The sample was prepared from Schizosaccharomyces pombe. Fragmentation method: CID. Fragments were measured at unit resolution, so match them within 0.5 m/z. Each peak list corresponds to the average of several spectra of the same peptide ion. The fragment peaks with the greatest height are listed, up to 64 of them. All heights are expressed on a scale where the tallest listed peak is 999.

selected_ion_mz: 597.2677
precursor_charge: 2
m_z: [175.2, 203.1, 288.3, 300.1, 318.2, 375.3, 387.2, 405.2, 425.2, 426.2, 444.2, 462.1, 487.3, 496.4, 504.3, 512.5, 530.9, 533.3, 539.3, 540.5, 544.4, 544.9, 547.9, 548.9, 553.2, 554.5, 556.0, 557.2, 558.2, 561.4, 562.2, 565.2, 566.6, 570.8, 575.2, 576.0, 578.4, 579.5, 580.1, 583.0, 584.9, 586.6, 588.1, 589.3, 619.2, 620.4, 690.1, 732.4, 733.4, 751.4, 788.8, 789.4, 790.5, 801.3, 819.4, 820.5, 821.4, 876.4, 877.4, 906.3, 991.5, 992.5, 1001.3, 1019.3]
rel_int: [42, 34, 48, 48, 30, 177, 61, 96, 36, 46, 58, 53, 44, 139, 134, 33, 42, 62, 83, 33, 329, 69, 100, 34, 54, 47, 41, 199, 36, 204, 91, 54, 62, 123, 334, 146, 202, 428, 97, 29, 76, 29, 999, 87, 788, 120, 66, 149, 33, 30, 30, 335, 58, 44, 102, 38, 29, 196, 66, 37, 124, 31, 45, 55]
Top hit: DSDSGIDESIR (confident, 99%)
Modified residues: none
Calculated monoisotopic mass: 1192.5208 Da
Share of listed intensity explained: 60%
Bonds covered: 9 of 10
Source protein: Thioredoxin domain-containing protein C13F5.05, mitochondrial (SPAC13F5.05, O13704)
Species: Schizosaccharomyces pombe
Order not fixed by the main ion series: D1-S2
Peak identities: 203.1 (b(2)); 288.3 (y(2)); 300.1 (b(3)-H2O); 318.2 (b(3)); 375.3 (y(3)); 387.2 (b(4)-H2O); 405.2 (b(4)); 444.2 (b(5)-H2O); 462.1 (b(5)); 496.4 (y(9)^2+); 504.3 (y(4)); 557.2 (b(6)-H2O); 558.2 (b(6)-H2O M+1); 575.2 (b(6)); 588.1 (precursor-H2O^2+); 619.2 (y(5)); 732.4 (y(6)); 733.4 (y(6) M+1); 789.4 (y(7)); 790.5 (y(7) M+1); 801.3 (b(8)-H2O); 819.4 (b(8)); 820.5 (b(8) M+1); 876.4 (y(8)); 877.4 (y(8) M+1); 906.3 (b(9)); 991.5 (y(9)); 992.5 (y(9) M+1); 1019.3 (b(10))